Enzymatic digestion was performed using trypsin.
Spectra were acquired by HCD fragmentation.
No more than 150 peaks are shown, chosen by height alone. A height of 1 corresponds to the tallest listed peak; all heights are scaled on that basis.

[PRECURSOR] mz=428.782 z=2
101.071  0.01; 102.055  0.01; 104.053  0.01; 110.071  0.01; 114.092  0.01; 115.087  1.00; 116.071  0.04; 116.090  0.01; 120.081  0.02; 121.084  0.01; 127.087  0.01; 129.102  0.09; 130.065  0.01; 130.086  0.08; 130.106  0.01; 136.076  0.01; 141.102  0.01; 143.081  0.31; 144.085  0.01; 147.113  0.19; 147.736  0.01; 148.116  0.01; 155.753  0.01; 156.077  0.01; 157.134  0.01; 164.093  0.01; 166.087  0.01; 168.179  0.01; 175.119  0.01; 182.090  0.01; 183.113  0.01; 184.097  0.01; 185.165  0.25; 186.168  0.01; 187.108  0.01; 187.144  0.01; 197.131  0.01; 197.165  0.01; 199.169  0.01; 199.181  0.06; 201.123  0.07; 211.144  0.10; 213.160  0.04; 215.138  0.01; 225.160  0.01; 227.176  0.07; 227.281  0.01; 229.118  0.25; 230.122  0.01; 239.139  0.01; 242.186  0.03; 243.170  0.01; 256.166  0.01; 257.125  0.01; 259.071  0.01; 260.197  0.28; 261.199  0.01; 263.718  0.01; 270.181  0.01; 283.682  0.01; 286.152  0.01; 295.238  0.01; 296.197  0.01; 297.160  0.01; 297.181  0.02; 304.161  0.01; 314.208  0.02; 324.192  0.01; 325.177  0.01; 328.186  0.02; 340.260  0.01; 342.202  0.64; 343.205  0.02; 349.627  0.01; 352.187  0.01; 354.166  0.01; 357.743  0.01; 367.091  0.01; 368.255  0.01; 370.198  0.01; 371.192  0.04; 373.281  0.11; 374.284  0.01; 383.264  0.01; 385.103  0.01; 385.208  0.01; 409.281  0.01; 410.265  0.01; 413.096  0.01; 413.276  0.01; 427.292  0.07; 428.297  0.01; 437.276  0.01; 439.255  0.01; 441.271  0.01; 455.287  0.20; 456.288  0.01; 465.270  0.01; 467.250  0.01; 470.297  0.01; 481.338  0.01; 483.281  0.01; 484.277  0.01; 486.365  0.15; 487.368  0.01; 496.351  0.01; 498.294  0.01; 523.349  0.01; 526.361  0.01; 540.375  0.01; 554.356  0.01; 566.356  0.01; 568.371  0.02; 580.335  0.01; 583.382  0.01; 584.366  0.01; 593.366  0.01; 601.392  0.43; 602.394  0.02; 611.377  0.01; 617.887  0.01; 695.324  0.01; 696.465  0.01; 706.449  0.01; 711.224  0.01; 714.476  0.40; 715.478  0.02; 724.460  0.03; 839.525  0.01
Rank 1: (+43.01)-VIDLLIK - 85%
Chemical formula: C40H73N9O11
Calculated mass: 855.5430 Da
Matched intensity: 83%
Bonds covered: 6 of 6
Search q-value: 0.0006
Neutral mass: 855.549 Da
Order not fixed by the main ion series: none
Interpreted peaks: 147.113 (y1); 260.197 (y2); 373.281 (y3); 486.365 (y4); 601.392 (y5); 714.476 (y6); 357.743 (y6 2+); 143.081 (b1); 256.166 (b2); 371.192 (b3); 484.277 (b4); 129.102 (y1-H2O); 130.086 (y1-NH3); 242.186 (y2-H2O); 243.170 (y2-NH3); 583.382 (y5-H2O); 584.366 (y5-NH3); 696.465 (y6-H2O); 115.087 (a1); 199.181 (internal LL-CO); 201.123 (internal ID-CO); 227.176 (internal LL); 229.118 (internal ID); 340.260 (internal LLI); 342.202 (internal IDL); 455.287 (internal IDLL); 116.090 (a1 isotope); 130.106 (y1-H2O isotope); 144.085 (b1 isotope); 148.116 (y1 isotope); 230.122 (internal ID isotope); 261.199 (y2 isotope); 343.205 (internal IDL isotope); 374.284 (y3 isotope); 456.288 (internal IDLL isotope); 487.368 (y4 isotope); 602.394 (y5 isotope); 715.478 (y6 isotope)